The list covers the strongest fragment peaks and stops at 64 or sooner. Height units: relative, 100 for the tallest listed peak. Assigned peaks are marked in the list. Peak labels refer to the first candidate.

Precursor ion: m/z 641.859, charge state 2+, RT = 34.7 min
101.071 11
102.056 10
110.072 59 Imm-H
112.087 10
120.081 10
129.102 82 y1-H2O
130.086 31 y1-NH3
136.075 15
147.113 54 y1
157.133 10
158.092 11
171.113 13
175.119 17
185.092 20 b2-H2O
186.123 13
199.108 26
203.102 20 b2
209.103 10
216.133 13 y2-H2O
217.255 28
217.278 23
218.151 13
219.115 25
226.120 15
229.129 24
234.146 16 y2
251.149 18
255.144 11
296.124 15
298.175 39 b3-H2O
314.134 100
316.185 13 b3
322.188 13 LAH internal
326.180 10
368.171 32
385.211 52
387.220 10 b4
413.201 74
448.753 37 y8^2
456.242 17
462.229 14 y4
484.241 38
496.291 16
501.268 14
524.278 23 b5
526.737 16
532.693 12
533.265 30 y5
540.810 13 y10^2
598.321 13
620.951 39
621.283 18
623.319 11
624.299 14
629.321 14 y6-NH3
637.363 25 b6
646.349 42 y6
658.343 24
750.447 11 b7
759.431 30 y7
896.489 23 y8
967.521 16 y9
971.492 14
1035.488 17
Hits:
1. TTLAHIIANNSK (0.99)
Elemental formula: C55H95N17O18 | Cleavages seen: 9 of 11 | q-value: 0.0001 | Order not shown by the fragments: none

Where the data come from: Sample origin: Mus musculus. Digestion enzyme: trypsin. Fragmentation was carried out by HCD, with Q Exactive HF-X as the instrument.